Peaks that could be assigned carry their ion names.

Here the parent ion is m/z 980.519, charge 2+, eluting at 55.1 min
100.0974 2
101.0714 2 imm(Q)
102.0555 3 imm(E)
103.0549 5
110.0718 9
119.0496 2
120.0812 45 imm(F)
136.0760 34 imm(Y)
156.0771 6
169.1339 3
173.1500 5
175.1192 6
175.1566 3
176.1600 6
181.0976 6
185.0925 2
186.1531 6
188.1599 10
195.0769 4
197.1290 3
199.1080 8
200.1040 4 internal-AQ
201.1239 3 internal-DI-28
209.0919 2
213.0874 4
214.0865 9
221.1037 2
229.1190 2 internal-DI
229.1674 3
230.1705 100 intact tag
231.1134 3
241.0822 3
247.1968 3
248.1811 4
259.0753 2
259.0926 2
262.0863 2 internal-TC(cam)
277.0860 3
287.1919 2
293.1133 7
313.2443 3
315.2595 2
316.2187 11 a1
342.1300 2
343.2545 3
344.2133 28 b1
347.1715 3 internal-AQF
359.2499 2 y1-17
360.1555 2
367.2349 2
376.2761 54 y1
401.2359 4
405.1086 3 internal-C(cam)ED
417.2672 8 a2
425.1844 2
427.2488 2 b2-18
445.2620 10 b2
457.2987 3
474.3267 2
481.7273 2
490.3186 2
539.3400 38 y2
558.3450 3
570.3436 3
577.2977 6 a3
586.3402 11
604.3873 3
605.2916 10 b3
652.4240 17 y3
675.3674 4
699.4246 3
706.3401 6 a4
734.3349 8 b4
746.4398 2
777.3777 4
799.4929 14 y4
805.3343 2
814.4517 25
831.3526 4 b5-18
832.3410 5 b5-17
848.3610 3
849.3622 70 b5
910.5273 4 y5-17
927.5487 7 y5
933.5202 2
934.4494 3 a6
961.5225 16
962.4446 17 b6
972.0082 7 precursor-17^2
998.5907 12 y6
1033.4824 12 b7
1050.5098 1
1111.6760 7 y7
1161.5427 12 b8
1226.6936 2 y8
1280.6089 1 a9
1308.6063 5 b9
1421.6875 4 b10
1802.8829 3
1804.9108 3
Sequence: (tmt)-NTC(cam)EDIAQFLYK(tmt)
Match probability: 99%
Also possible: -
Calculated mass: 1959.0177 Da
Matched intensity: 70%
Bond coverage: 11 of 11
Residues the ladder does not order: none

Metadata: This sample is of Mus musculus origin. Conditions of this sample: strain: C57BL/6 background; material: tibialis anterior muscle; health: mixed: healthy and Duchenne muscular dystrophy models; time: 16 weeks of age; multiplexed genotypes: wild type, mdx, mdx52 (3 mice each); fraction: IEF fraction 38. Cleaved with trypsin. Acquisition: HCD on Q Exactive.